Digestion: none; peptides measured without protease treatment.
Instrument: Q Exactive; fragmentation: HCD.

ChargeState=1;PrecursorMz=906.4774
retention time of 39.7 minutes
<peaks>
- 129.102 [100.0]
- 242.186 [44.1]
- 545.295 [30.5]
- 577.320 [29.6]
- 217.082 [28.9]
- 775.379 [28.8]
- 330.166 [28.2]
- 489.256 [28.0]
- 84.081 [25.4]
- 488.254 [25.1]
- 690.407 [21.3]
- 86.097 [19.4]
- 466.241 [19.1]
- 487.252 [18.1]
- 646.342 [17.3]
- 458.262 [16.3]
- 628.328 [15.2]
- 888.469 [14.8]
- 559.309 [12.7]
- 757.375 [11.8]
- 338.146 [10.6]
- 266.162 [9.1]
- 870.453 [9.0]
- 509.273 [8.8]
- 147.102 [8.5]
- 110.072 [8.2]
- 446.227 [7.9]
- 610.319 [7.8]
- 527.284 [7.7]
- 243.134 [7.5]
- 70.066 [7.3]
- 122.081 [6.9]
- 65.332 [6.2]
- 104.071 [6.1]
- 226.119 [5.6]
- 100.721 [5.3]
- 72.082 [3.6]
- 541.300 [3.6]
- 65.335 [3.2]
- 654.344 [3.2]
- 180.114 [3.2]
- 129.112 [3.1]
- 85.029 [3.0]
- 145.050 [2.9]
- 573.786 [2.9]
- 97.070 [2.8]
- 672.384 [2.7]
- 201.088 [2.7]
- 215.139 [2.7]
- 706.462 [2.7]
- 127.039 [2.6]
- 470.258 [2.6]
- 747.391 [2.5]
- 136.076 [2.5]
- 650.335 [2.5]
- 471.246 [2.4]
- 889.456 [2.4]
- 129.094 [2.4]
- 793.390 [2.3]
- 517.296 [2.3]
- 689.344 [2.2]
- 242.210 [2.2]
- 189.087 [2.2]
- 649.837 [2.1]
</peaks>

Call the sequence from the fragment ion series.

The precursor at m/z 906.4774, charge 1+, has a neutral mass of 905.470 Da.

The b ladder begins at 1.007 (a proton) and is read from the N-terminus:
b2 217.082: +216.075 = maybe C + L/I, or D + T, or E + S; order not shown
b3 330.166: +113.084 = L/I
b4 458.262: +128.096 = K
b5 545.295: +87.033 = S
b6 646.342: +101.047 = T
b7 775.379: +129.037 = E
Beyond the last b ion, up to the whole peptide (MH+, less water): 113.09 = L/I

Partial sequence: {216.075}LKSTEL. L is written for L/I.

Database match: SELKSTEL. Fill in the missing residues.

- SE: calculated 216.075, observed 216.075
Calculated mass 905.471 Da; observed 905.470 Da.

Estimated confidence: 99%
Marked peaks: 84.08 = immonium K-NH3, 86.10 = immonium L/I, 189.09 = a2, 217.08 = b2, 243.13 = y2-H2O, 330.17 = b3, 446.23 = int. KSTE, 458.26 = b4, 517.30 = a5, 527.28 = b5-H2O, 545.30 = b5, 559.31 = y5-H2O, 577.32 = y5, 628.33 = b6-H2O, 646.34 = b6, 672.38 = y6-H2O, 690.41 = y6, 747.39 = a7, 757.38 = b7-H2O, 775.38 = b7, 888.47 = p-H2O, 889.46 = p-NH3